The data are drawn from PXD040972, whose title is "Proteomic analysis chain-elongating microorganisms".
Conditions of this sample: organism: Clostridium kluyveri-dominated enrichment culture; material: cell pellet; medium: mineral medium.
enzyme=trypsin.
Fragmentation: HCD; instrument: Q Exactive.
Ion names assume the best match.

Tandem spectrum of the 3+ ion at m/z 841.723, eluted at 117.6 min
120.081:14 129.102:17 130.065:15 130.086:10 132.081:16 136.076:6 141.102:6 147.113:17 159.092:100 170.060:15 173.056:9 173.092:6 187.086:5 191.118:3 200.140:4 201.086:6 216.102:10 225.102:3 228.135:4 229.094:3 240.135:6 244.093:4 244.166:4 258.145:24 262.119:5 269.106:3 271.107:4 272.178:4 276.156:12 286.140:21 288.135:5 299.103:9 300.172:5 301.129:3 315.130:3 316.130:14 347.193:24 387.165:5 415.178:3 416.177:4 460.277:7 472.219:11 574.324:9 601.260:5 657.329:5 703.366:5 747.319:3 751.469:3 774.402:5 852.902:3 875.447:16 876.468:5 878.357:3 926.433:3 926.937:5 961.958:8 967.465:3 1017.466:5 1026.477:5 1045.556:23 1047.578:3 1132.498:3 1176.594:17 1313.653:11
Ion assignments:
147.113  y1 +K
276.156  y2 +E
347.193  y3 +A
460.277  y4 +I
574.324  y5 +N
703.366  y6 +E
774.402  y7 +A
875.447  y8 +T
1045.556  y10 +GI
1176.594  y11 +M
1313.653  y12 +H
657.329  y12^2
852.902  y15^2 +NNY
926.433  y16^2 +F
961.958  y17^2 +A
1026.477  y18^2 +E
173.056  b2 +DG
286.140  b3 +L
472.219  b4 +W
601.260  b5 +E
129.102  y1-H2O
130.086  y1-NH3
1017.466  y18-H2O^2
258.145  a3
173.092  internal-TA
200.140  internal-NI-CO
201.086  internal-EA
228.135  internal-NI
229.094  internal-NN
244.093  internal-EN
262.119  internal-FN
269.106  internal-HM
272.178  internal-LW-CO
288.135  internal-WE-CO
300.172  internal-LW
301.129  internal-YH
315.130  internal-AEN
316.130  internal-WE
387.165  internal-WEA
416.177  internal-TAEN
120.081  Imm-F
136.076  Imm-Y
159.092  Imm-W
926.937  y16^2 13C
What it could be:
- DGLWEAFNNYHMGITAENIAEK: confident
Modifications: none
Molecular formula: C112H163N29O36S
Calculated monoisotopic mass: 2522.1536 Da
Share of listed intensity explained: 80%
Bond coverage: 17 of 21
Order not fixed by the main ion series: D1-G2, N8-Y10, G13-I14